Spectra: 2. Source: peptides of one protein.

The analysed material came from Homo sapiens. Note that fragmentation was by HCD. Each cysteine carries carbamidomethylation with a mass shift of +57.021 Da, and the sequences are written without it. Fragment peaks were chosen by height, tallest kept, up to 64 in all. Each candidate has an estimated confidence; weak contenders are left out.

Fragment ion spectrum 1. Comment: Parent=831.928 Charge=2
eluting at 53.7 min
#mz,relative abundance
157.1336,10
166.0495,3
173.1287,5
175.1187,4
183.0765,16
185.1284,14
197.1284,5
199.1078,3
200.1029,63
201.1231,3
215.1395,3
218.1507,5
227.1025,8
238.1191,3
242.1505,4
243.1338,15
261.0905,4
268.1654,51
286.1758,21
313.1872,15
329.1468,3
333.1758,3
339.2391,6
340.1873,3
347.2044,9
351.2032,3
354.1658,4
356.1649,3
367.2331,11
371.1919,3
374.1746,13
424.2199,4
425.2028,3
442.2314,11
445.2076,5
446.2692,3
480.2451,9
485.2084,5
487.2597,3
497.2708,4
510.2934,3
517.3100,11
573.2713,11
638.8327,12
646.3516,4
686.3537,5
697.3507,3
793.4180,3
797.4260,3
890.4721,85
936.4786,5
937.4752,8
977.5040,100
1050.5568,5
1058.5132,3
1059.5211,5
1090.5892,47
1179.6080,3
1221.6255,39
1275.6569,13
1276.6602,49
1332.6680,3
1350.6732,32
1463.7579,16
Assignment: AQIEMLSPFEAVATR
Estimated confidence: 0.99
Fragment matches: 173.1287 int(LS-CO), 175.1187 y1, 183.0765 b2-NH3, 200.1029 b2, 201.1231 int(LS), 215.1395 int(IE-CO), 242.1505 int(QI), 243.1338 int(IE), 261.0905 int(EM), 313.1872 b3, 347.2044 y3, 356.1649 int(IEM-H2O), 371.1919 int(QIE), 374.1746 int(IEM), 424.2199 b4-H2O, 425.2028 b4-NH3, 442.2314 b4, 445.2076 int(PFEA), 446.2692 y4, 487.2597 int(IEML), 517.3100 y5, 573.2713 b5, 646.3516 y6, 686.3537 b6, 793.4180 y7, 890.4721 y8, 977.5040 y9, 1090.5892 y10, 1221.6255 y11, 1332.6680 y12-H2O, 1350.6732 y12, 1463.7579 y13

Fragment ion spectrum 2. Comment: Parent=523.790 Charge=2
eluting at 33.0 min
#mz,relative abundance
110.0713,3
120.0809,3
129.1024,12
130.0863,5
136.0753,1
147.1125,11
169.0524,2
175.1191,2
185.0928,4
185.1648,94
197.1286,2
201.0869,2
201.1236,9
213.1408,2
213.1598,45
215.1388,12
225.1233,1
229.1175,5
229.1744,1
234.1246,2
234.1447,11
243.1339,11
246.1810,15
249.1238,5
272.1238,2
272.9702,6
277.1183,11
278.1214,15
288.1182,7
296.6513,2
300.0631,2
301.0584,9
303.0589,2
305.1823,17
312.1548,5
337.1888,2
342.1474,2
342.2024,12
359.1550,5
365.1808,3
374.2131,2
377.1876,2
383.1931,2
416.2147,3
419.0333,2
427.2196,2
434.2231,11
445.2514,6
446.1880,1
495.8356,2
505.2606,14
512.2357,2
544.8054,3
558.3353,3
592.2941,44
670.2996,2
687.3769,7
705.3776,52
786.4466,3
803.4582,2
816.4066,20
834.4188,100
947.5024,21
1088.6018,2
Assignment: VLELSAEASK
Estimated confidence: 0.99
Fragment matches: 129.1024 y1-H2O, 130.0863 y1-NH3, 147.1125 y1, 185.1648 a2, 201.0869 int(AE), 201.1236 int(LS), 213.1598 b2, 215.1388 int(LE-CO), 225.1233 int(LE-H2O), 234.1447 y2, 243.1339 int(LE), 272.1238 int(AEA), 288.1182 int(SAE), 296.6513 y6++, 305.1823 y3, 342.2024 b3, 359.1550 int(SAEA), 416.2147 y4-H2O, 434.2231 y4, 505.2606 y5, 592.2941 y6, 705.3776 y7, 816.4066 y8-H2O, 834.4188 y8, 947.5024 y9

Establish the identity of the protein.
HAUS augmin-like complex subunit 8 (HAUS8, Q9BT25).

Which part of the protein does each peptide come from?
AQIEMLSPFEAVATR (214-228), VLELSAEASK (315-324).

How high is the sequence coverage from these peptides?
6%, that is 25 of 410 residues.